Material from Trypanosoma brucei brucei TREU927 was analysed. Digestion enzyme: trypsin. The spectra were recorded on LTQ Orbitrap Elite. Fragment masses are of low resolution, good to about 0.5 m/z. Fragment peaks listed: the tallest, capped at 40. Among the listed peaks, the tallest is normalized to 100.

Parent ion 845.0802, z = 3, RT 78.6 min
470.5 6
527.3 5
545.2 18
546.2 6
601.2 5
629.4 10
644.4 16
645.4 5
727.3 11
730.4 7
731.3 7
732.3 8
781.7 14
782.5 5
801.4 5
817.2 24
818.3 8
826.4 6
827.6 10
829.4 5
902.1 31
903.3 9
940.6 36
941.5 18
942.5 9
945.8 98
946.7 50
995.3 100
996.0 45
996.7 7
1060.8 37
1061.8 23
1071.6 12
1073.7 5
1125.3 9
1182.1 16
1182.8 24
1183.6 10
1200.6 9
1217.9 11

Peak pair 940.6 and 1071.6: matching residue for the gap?
Here the gap is 131.0, a match for methionine (M) with its residue mass of 131.0.

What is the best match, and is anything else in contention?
{"VADQMVSIGATFLEMPLTGMEHR": "very strong"}

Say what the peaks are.
527.3 is b5-H2O; 545.2 is b5 or y14^3+; 629.4 is y5; 644.4 is b6; 645.4 is b6 isotope; 730.4 is y6; 781.7 is y13^2+; 817.2 is y14^2+; 902.1 is y16^2+; 940.6 is y8; 941.5 is y8 isotope; 945.8 is y17^2+; 995.3 is y18^2+; 1060.8 is y19^2+; 1071.6 is y9; 1073.7 is b11; 1182.1 is y21^2+; 1200.6 is y10; 1217.9 is y22^2+

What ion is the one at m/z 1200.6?
m/z 1200.6 is identified as y10, representing the last 10 residues (EMPLTGMEHR), charge 1+.

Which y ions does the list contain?
y5, y6, y8, y9, y10, y13, y14, y16, y17, y18, y19, y21 and y22.

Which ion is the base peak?
At m/z 995.3: y18^2+, corresponding to the last 18 residues (VSIGATFLEMPLTGMEHR), charge 2+.

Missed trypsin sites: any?
There are none.